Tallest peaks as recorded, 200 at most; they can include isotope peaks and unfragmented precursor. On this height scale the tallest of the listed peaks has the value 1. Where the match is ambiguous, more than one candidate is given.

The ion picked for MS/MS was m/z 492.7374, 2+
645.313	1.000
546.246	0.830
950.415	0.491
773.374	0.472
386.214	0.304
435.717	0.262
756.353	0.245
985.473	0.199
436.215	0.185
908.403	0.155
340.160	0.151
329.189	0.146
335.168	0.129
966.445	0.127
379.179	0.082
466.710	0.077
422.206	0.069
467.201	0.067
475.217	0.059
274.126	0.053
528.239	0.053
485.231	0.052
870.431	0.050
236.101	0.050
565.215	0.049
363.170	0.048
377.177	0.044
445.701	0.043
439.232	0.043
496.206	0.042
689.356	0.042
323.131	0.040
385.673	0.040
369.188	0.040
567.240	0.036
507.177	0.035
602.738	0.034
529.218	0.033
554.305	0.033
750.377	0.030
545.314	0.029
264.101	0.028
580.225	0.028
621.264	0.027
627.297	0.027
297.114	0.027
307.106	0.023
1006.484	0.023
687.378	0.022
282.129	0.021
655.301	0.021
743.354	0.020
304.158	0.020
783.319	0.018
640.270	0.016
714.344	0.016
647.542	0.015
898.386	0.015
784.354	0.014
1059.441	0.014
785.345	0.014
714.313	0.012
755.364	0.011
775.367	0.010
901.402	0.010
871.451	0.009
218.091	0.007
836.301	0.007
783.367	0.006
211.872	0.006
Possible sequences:
1. NPQVC(cam)GPGR, probability 99%
Calculated monoisotopic mass: 983.4607 Da
Error: -0.5 ppm
Intensity explained: 60%
Backbone bonds with an ion: 6 of 8
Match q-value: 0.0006
Source protein: Latent-transforming growth factor beta-binding protein 4 (LTBP4, Q8N2S1)
Position in protein: 552-560
Organism: Homo sapiens
Fragment ions:
323.131 → b(3)-NH3
329.189 → y(3)
340.160 → b(3)
369.188 → y(4)-NH3
386.214 → y(4)
422.206 → b(4)-NH3
435.717 → y(8)++
436.215 → y(8)++ isotope
439.232 → b(4)
529.218 → y(5)-NH3
546.246 → y(5)
645.313 → y(6)
756.353 → y(7)-NH3
773.374 → y(7)
870.431 → y(8)

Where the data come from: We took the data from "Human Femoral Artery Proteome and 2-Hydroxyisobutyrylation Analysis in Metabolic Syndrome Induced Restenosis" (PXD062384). The sample was taken from Homo sapiens. Cleavage enzyme: trypsin. The spectra were recorded on timsTOF Pro. Fragments with a clear isotope pattern were recalculated as singly charged ions.